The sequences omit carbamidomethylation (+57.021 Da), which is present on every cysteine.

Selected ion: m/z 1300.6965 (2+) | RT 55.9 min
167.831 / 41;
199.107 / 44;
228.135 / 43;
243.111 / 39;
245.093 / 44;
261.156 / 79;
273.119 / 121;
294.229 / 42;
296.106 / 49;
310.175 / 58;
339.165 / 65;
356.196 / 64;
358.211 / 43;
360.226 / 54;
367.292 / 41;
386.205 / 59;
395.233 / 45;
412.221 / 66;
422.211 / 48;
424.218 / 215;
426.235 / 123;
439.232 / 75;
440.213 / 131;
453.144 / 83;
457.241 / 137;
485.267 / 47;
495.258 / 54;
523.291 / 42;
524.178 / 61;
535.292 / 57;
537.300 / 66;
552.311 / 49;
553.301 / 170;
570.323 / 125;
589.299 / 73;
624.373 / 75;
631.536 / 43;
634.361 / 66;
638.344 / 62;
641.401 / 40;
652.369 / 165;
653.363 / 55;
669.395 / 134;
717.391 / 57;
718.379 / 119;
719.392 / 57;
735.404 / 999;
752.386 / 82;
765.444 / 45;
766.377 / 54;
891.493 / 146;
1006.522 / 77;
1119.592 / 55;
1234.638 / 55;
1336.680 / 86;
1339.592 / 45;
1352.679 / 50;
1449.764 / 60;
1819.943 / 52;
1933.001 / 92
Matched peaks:
ion	m/z
internal PT	199.107
internal NI	228.135
internal NQ	243.111
b3	273.119
y2	310.175
a4	358.211
b4	386.205
y3	424.218
internal PTIN	426.235
b5-H2O	439.232
b5-NH3	440.213
b5	457.241
y4	537.300
b6-H2O	552.311
b6-NH3	553.301
b6	570.323
internal PTINY	589.299
y5	638.344
a7	641.401
b7-NH3	652.369
b7	669.395
y6-H2O	717.391
y6-NH3	718.379
y6	735.404
b8-NH3	765.444
y8	891.493
y9	1006.522
y10	1119.592
y11	1234.638
Likeliest peptide: TGNIALVINQQLTDLDGVPTINYK (prob. 0.99)
PTMs: none
Calculated mass: 2599.3857 Da
Intensity explained: 66%
Cleavages seen: 14 of 23
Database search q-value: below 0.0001
Observed mass: 2599.378 Da
Order not fixed by the main ion series: T1-N3, I8-T13, G17-V18, Y23-K24

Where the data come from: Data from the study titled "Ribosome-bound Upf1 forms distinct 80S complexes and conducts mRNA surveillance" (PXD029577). Organism: Saccharomyces cerevisiae. Sample conditions: method: Orbitrap Fusion Lumos, C-terminal FLAG tag dataset. Digestion: trypsin.